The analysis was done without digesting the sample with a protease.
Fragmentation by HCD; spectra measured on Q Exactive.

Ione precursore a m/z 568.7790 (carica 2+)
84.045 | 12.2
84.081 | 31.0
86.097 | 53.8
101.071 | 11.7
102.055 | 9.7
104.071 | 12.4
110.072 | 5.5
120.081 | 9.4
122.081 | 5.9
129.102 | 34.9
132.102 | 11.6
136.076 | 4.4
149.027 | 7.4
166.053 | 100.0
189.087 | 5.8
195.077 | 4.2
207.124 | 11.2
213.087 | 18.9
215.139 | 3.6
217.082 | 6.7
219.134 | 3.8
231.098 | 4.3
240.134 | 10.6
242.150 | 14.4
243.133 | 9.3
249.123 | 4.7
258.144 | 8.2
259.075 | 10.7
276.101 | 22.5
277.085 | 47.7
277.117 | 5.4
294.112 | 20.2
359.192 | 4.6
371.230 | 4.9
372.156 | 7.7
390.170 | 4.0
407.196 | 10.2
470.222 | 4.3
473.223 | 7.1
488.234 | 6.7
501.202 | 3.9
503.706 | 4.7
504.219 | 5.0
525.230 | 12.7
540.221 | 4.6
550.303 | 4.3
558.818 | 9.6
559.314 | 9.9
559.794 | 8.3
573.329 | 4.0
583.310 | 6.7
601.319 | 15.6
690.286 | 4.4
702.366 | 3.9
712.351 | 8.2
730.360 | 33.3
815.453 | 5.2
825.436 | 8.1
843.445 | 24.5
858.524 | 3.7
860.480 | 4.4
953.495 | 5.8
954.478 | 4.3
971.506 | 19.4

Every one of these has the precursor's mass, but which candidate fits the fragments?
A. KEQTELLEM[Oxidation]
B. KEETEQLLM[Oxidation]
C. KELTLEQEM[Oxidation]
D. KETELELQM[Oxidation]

KETELELQM[Oxidation], labeled D. Series b and y, matched ions: 3 for A, 4 for B, 4 for C and 10 for D.

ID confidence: confident
Fragment matches: 84.045 = imm(E-H2O); 84.081 = imm(K-NH3); 86.097 = imm(L/I); 101.071 = imm(Q); 102.055 = imm(E); 166.053 = y1; 213.087 = internal ET-H2O; 215.139 = internal EL-CO; 231.098 = internal ET; 240.134 = b2-H2O; 242.150 = internal LQ; 243.133 = internal EL; 258.144 = b2; 276.101 = y2-H2O; 277.085 = y2-NH3; 294.112 = y2; 359.192 = b3; 390.170 = y3-NH3; 407.196 = y3; 470.222 = b4-H2O; 473.223 = internal ETEL; 488.234 = b4; 583.310 = b5-H2O; 601.319 = b5; 702.366 = a6; 712.351 = b6-H2O; 730.360 = b6; 815.453 = a7; 825.436 = b7-H2O; 843.445 = b7; 953.495 = b8-H2O; 954.478 = b8-NH3; 971.506 = b8